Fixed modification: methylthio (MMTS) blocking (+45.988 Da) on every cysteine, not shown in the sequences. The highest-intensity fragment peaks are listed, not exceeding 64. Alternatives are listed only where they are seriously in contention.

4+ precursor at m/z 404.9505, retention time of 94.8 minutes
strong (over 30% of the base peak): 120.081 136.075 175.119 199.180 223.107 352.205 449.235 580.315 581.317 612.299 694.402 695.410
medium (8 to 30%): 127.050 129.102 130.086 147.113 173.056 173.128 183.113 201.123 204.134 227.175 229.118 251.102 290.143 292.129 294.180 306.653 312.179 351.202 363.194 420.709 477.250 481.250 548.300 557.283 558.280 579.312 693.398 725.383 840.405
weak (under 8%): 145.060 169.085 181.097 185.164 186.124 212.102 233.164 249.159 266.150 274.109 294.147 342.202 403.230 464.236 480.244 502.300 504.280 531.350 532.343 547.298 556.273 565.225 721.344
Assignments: 175.119 = y1 +R, 312.179 = y2 +H, 449.235 = y3 +H, 612.299 = y4 +Y, 306.653 = y4²⁺, 725.383 = y5 +I, 363.194 = y5²⁺, 840.405 = y6 +D, 420.709 = y6²⁺, 477.250 = y7²⁺ +L, 173.056 = b2 +GD, 565.225 = b5 +YQT, 145.060 = a2, 342.202 = internal LDI, 136.075 = immonium Y
Matches:
* GDYQTVLDIYHHR (confidence 99%)
Calculated monoisotopic mass: 1615.7743 Da
Error: -0.9 ppm
Cleavages seen: 9 of 12
Protein's organism: Saccharomyces cerevisiae
Measured neutral mass: 1615.773 Da
Order not fixed by the main ion series: G1-D2, Y3-T5

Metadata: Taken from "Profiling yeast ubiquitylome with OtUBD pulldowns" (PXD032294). Sample organism: Saccharomyces cerevisiae. Experimental condition: material: whole cell lysate, affinity pulldown eluate; medium: YPD; time: mid-exponential phase. The peptides come from proteins digested with trypsin. Measurements were performed with Q Exactive as the instrument.